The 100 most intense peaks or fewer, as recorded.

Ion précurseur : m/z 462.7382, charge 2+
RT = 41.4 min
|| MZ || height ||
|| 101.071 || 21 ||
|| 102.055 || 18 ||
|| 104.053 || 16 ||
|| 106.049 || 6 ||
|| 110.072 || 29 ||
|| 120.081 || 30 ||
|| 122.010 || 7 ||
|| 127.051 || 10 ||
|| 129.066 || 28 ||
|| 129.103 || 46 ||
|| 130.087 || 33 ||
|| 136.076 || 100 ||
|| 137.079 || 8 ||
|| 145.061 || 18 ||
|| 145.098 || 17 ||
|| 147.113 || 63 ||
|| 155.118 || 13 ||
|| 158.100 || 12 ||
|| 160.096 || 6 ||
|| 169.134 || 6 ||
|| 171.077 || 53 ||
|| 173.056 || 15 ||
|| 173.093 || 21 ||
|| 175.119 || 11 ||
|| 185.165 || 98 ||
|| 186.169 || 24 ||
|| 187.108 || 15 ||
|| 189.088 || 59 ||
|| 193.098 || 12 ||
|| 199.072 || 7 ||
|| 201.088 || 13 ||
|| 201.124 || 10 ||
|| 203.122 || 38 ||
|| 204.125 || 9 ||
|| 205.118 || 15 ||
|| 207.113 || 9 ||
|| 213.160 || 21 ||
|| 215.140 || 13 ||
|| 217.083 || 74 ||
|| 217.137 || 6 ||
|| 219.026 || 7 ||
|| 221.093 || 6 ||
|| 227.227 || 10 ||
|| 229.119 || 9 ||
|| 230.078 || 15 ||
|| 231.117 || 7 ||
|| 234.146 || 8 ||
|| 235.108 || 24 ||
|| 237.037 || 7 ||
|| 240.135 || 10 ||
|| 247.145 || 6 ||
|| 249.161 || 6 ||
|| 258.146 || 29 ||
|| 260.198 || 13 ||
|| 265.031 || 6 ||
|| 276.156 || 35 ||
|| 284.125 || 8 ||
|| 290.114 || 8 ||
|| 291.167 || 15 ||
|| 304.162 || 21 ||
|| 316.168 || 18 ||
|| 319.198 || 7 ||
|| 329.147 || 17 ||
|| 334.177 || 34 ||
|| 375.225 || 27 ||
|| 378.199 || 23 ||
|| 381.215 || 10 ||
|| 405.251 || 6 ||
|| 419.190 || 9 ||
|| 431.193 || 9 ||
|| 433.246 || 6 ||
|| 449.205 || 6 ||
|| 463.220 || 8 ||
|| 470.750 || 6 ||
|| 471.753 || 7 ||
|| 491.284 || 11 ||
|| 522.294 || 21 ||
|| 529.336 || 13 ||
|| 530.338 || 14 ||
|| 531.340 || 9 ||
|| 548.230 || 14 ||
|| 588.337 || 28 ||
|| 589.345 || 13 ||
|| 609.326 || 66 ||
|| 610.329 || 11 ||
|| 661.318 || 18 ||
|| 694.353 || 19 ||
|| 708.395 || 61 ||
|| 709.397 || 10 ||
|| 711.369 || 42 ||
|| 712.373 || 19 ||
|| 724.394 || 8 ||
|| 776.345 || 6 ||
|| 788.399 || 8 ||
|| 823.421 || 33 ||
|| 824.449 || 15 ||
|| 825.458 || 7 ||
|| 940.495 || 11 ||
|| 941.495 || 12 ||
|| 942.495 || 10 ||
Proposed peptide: TDVSFVEK
ID confidence: 99%
Also possible: nothing close
Modifications: none | Error: +2.0 ppm | Share of listed intensity explained: 36% | Cleavages seen: 7 of 7 | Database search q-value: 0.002 | Precursor neutral mass: 923.462 Da | Peptide ends: one end was not made by the enzyme
Fragment assignments: 102.055: immonium E, 120.081: immonium F, 129.103: y1-H2O, 130.087: y1-NH3, 147.113: y1, 189.088: a2, 199.072: b2-H2O, 217.083: b2, 258.146: y2-H2O, 276.156: y2, 316.168: internal VSF-H2O, 334.177: internal VSF, 375.225: y3, 433.246: internal VSFV, 449.205: internal DVSF, 463.220: internal SFVE, 522.294: y4, 609.326: y5, 610.329: y5 M+1, 708.395: y6, 709.397: y6 M+1, 823.421: y7

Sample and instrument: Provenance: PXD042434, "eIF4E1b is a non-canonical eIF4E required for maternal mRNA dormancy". Species of origin: Danio rerio. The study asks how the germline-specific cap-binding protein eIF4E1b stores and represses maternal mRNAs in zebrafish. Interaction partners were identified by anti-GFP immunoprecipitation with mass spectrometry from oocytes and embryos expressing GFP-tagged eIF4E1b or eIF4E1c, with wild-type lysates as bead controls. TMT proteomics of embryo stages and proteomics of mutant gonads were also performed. Digestion was done with trypsin. The technique used to fragment the peptides was HCD.